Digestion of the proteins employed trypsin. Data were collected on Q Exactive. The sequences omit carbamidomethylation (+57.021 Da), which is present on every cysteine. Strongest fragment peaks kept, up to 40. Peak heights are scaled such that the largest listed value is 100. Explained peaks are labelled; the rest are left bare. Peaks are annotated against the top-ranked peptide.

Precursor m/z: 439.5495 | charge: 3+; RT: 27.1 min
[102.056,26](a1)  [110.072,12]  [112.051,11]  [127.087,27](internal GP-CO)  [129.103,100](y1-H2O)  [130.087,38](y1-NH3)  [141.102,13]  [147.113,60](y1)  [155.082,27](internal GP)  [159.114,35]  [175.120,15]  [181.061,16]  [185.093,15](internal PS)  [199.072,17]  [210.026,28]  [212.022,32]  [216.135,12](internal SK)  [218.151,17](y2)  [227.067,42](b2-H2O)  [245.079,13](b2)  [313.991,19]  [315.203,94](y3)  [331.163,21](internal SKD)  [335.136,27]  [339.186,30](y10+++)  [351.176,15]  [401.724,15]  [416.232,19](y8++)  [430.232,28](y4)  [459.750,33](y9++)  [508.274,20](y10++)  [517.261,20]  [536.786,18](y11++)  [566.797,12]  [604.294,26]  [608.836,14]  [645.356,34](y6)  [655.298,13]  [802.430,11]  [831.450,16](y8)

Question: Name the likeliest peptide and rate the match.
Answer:
1) EDGPSSVSKDPAK (confidence 99%)